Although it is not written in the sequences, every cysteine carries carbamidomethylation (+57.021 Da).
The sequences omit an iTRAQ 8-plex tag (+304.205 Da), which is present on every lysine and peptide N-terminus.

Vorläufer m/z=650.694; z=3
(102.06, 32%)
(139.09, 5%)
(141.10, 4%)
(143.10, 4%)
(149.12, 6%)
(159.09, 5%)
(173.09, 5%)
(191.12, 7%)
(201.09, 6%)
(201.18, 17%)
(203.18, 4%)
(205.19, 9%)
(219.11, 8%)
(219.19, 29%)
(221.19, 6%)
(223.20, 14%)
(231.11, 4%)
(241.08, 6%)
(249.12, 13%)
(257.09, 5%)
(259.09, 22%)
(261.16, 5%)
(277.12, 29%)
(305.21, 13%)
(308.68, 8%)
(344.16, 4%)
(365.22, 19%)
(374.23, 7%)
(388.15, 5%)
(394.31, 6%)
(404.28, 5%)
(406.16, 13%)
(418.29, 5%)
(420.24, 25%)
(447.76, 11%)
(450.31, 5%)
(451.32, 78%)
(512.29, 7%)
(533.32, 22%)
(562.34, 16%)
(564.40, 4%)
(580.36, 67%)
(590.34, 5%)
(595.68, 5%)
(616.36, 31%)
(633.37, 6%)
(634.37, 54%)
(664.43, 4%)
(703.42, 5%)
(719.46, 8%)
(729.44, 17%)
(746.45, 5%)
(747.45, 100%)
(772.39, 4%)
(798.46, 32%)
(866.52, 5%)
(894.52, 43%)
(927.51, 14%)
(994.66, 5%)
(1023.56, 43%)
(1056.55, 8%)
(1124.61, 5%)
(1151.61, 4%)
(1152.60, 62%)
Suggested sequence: DLTLFEEFAEK
Confidence in the match: high
Elemental formula: C76[13C]14H140N18[15N]2O27
Calculated mass: 1949.0607 Da
Explained intensity: 77%
Backbone bonds with an ion: 9 of 10
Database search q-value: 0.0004
Order not fixed by the main ion series: F8-A9
Assignments:
(102.06, 32%) Imm-E
(139.09, 5%) unassigned
(141.10, 4%) unassigned
(143.10, 4%) unassigned
(149.12, 6%) unassigned
(159.09, 5%) unassigned
(173.09, 5%) AE-CO internal
(191.12, 7%) FA-CO internal
(201.09, 6%) AE internal
(201.18, 17%) unassigned
(203.18, 4%) unassigned
(205.19, 9%) unassigned
(219.11, 8%) FA internal
(219.19, 29%) unassigned
(221.19, 6%) unassigned
(223.20, 14%) unassigned
(231.11, 4%) unassigned
(241.08, 6%) EE-H2O internal
(249.12, 13%) FE-CO internal
(257.09, 5%) unassigned
(259.09, 22%) EE internal
(261.16, 5%) LF internal
(277.12, 29%) FE internal
(305.21, 13%) tag ion
(308.68, 8%) unassigned
(344.16, 4%) unassigned
(365.22, 19%) unassigned
(374.23, 7%) unassigned
(388.15, 5%) FEE-H2O internal
(394.31, 6%) unassigned
(404.28, 5%) unassigned
(406.16, 13%) FEE internal
(418.29, 5%) unassigned
(420.24, 25%) b1
(447.76, 11%) unassigned
(450.31, 5%) unassigned
(451.32, 78%) y1
(512.29, 7%) unassigned
(533.32, 22%) b2
(562.34, 16%) y2-H2O
(564.40, 4%) unassigned
(580.36, 67%) y2
(590.34, 5%) unassigned
(595.68, 5%) unassigned
(616.36, 31%) b3-H2O
(633.37, 6%) unassigned
(634.37, 54%) b3
(664.43, 4%) unassigned
(703.42, 5%) unassigned
(719.46, 8%) a4
(729.44, 17%) b4-H2O
(746.45, 5%) unassigned
(747.45, 100%) b4
(772.39, 4%) unassigned
(798.46, 32%) y4
(866.52, 5%) a5
(894.52, 43%) b5
(927.51, 14%) y5
(994.66, 5%) unassigned
(1023.56, 43%) b6
(1056.55, 8%) y6
(1124.61, 5%) a7
(1151.61, 4%) unassigned
(1152.60, 62%) b7

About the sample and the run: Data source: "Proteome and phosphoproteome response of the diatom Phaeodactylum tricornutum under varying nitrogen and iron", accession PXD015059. The sample under study is from Phaeodactylum tricornutum. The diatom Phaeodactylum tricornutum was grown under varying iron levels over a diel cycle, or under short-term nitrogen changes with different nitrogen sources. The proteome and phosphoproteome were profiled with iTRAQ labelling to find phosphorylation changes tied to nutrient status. Sample conditions: material: cells. Protease for the digest: trypsin. These spectra were measured on LTQ Orbitrap Velos.